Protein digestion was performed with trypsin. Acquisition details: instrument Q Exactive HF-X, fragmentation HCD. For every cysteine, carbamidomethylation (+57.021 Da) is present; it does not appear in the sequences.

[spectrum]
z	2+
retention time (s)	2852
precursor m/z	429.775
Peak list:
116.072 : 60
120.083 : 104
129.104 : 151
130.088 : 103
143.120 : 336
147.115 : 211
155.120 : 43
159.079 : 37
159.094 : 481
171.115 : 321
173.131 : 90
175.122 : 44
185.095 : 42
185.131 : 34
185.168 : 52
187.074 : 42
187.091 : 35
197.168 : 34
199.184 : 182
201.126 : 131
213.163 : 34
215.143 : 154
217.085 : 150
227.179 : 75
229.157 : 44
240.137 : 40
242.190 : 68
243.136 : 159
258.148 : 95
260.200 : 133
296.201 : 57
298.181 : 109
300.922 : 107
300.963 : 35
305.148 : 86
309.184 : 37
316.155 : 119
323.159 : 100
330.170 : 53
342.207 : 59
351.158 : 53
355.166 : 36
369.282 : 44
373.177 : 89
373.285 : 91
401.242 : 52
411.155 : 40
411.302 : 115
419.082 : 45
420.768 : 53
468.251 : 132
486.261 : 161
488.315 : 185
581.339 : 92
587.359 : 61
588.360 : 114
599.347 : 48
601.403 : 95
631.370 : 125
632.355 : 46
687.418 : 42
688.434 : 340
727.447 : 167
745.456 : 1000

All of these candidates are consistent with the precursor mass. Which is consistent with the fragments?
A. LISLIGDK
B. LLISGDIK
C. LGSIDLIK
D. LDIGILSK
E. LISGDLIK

Candidate C.

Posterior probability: 99%
Annotation: 147.115 -> y1+ | 260.200 -> y2+ | 373.285 -> y3+ | 488.315 -> y4+ | 601.403 -> y5+ | 688.434 -> y6+ | 745.456 -> y7+ | 171.115 -> b2+ | 258.148 -> b3+ | 486.261 -> b5+ | 599.347 -> b6+ | 129.104 -> y1-H2O+ | 130.088 -> y1-NH3+ | 242.190 -> y2-H2O+ | 727.447 -> y7-H2O+ | 240.137 -> b3-H2O+ | 468.251 -> b5-H2O+ | 581.339 -> b6-H2O+ | 143.120 -> a2+ | 420.768 -> precursor-H2O++ | 173.131 -> int(SI-CO) | 199.184 -> int(LI-CO) | 201.126 -> int(SI) | 227.179 -> int(LI) | 316.155 -> int(SID) | 342.207 -> int(IDL) | 373.177 -> int(GSID)